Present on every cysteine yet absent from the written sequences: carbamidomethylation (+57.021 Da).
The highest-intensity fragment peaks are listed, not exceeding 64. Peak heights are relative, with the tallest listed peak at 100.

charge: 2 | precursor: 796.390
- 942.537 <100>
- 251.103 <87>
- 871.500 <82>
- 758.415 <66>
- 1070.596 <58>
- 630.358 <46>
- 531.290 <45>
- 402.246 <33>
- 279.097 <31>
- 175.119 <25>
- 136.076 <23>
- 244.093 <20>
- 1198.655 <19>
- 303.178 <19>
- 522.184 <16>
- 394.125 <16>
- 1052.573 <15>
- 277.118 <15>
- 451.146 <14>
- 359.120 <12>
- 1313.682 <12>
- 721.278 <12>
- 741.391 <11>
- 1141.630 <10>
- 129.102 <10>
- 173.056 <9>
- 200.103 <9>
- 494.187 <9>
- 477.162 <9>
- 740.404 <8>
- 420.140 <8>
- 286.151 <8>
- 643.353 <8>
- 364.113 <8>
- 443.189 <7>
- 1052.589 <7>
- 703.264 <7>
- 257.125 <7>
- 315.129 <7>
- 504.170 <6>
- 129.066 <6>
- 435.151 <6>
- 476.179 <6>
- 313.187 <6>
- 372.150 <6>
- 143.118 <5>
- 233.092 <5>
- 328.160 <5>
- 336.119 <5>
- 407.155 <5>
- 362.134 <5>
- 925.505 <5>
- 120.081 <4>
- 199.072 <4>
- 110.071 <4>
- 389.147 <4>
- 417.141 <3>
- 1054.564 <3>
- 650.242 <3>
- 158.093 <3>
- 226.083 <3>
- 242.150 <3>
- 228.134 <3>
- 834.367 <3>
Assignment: DYDGAQALQVEVQR (0.99)
Modifications: none
Molecular formula: C67H106N20O25
Theoretical neutral mass: 1590.7638 Da
Intensity explained: 85%
Order not shown by the fragments: D1-Y2
Annotated peaks: 129.066 -> int GA, 136.076 -> immonium Y, 158.093 -> y1-NH3, 173.056 -> int DG, 175.119 -> y1, 200.103 -> int AQ, 228.134 -> int QV, 242.150 -> int LQ, 244.093 -> int DGA, 251.103 -> a2, 257.125 -> int GAQ, 279.097 -> b2, 286.151 -> y2-NH3, 303.178 -> y2, 313.187 -> int QAL, 328.160 -> int GAQA, 336.119 -> int YDG, 372.150 -> int DGAQ, 394.125 -> b3, 402.246 -> y3, 407.155 -> int YDGA, 451.146 -> b4, 494.187 -> a5, 504.170 -> b5-H2O, 522.184 -> b5, 531.290 -> y4, 630.358 -> y5, 650.242 -> b6, 703.264 -> b7-H2O, 721.278 -> b7, 740.404 -> y6-H2O, 741.391 -> y6-NH3, 758.415 -> y6, 834.367 -> b8, 871.500 -> y7, 925.505 -> y8-NH3, 942.537 -> y8, 1052.589 -> y9-H2O, 1070.596 -> y9, 1141.630 -> y10, 1198.655 -> y11, 1313.682 -> y12

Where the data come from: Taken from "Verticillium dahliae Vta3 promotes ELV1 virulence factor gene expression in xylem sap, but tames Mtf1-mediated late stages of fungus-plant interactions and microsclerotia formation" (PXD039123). The material is from Verticillium dahliae JR2. Mycelium grown 5 days in potato dextrose medium; protein extraction, GFP-Trap agarose pull-down, chloroform-methanol extraction, trypsin digest with RapiGest, StageTip cleanup; nanoLC-MS/MS on Q Exactive HF (HCD), MaxQuant/Perseus label-free analysis. Protease for the digest: trypsin. Recorded on Q Exactive HF. Fragment m/z values are singly charged equivalents where a charge could be assigned, and as recorded otherwise.